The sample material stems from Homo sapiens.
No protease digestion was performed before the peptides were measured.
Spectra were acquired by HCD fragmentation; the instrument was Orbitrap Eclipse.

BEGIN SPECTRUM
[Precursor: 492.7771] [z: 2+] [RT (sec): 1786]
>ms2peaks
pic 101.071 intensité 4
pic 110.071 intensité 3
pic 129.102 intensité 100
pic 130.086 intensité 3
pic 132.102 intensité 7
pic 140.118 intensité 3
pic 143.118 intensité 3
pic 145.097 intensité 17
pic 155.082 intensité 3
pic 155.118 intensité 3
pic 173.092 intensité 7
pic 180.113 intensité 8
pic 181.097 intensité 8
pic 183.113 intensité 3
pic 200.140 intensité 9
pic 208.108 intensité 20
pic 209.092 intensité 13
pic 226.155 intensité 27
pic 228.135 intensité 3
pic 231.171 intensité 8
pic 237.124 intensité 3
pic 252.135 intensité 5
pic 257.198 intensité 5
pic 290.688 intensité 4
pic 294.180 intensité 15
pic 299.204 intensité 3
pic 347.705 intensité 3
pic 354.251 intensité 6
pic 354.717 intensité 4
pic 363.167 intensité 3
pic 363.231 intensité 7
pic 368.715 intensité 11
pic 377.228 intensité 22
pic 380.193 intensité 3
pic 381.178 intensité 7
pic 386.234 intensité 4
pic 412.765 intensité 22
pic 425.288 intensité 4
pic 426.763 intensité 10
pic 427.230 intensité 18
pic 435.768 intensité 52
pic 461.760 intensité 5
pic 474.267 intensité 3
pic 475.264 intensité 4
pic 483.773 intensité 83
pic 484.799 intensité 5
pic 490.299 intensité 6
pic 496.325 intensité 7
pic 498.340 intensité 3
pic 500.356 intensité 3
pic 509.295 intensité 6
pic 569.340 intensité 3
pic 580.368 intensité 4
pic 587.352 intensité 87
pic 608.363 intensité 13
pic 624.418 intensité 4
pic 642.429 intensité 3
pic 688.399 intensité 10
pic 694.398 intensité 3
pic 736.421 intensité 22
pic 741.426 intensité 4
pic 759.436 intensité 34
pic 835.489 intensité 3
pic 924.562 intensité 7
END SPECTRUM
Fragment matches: 132.102 y1 +I, 490.299 y4 +TRT, 587.352 y5 +P, 294.180 y5++, 688.399 y6 +T, 759.436 y7 +A, 427.230 b8++, 569.340 y5-H2O, 741.426 y7-H2O, 208.108 b2-H2O, 209.092 b2-NH3, 380.193 b4-H2O, 381.178 b4-NH3, 101.071 a1, 483.773 parent-H2O++
Putative peptide: QPATPTRTI, 99%
Monoisotopic mass: 983.5400 Da; Precursor mass error: -0.4 ppm; Protein's organism: Homo sapiens; Order not fixed by the main ion series: Q1-P2, T6-T8